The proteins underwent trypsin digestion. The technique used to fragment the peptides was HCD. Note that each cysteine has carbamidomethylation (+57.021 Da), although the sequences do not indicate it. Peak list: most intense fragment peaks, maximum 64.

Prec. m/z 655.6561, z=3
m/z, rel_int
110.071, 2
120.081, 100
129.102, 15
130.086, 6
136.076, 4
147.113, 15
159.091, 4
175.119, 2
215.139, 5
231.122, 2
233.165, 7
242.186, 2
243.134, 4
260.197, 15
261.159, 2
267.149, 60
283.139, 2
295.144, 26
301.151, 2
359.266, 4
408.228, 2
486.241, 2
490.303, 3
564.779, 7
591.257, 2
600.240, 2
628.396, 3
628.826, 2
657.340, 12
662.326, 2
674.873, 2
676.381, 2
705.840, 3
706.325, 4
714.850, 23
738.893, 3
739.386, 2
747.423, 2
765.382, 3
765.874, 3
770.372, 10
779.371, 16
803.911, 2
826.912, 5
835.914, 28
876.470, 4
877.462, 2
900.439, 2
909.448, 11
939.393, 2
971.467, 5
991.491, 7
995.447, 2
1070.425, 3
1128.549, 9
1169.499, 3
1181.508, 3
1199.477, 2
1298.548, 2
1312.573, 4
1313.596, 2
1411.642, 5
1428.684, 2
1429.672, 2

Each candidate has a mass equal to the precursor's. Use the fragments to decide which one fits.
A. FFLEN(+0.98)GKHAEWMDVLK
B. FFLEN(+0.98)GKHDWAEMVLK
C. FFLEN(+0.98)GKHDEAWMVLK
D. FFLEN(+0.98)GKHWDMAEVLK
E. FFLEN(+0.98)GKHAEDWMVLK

(C)
Matched b and y ions by option: 15 for A, 17 for B, 19 for C, 15 for D and 17 for E.

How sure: confident, 99%
Ions assigned: 147.113: y1 +K, 260.197: y2 +L, 359.266: y3 +V, 490.303: y4 +M, 676.381: y5 +W, 747.423: y6 +A, 876.470: y7 +E, 991.491: y8 +D, 1128.549: y9 +H, 564.779: y9^2, 628.826: y10^2 +K, 657.340: y11^2 +G, 1428.684: y12 +N(+0.98), 714.850: y12^2, 779.371: y13^2 +E, 835.914: y14^2 +L, 909.448: y15^2 +F, 295.144: b2 +FF, 408.228: b3 +L, 129.102: y1-H2O, 130.086: y1-NH3, 242.186: y2-H2O, 705.840: y12-H2O^2, 770.372: y13-H2O^2, 826.912: y14-H2O^2, 900.439: y15-H2O^2, 267.149: a2, 215.139: int. LE-CO, 233.165: int. FL-CO, 243.134: int. LE, 261.159: int. FL, 301.151: int. N(+0.98)GK, 110.071: immonium H, 120.081: immonium F, 159.091: immonium W